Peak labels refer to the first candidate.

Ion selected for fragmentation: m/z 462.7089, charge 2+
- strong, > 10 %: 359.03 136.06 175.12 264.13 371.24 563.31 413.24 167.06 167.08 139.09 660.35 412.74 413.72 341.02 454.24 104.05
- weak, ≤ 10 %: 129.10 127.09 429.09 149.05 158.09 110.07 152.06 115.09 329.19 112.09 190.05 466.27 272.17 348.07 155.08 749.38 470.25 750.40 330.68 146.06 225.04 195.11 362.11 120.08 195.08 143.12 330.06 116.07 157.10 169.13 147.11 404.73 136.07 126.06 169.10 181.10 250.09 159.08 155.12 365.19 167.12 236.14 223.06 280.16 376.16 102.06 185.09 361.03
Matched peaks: y1 at 175.12, y2 at 272.17, y3 at 329.19, y5 at 563.31, y6 at 660.35, y6^2 at 330.68, b3 at 362.11, y1-17 at 158.09, b2-98 at 167.08, b3-98 at 264.13, precursor-98^2 at 413.72, immonium H at 110.07, immonium R-17 at 112.09
Rank 1: S[Phospho]PPPHGPR (confidence 0.99)
Modified residues: phosphorylation on S1
Matched intensity: 26%
Precursor neutral mass: 923.403 Da

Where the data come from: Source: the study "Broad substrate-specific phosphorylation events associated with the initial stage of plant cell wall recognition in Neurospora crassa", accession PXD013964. The sample derives from Neurospora crassa. Sample details: strain: FGSC 2489; genotype: wild type; medium: Vogel's salts, pre-grown on 2% sucrose; treatment: D-galacturonic acid + L-rhamnose; dose: 1 mM each; time: 2 minute; extract: IMAC phosphopeptide enrichment. Instrument | Q Exactive.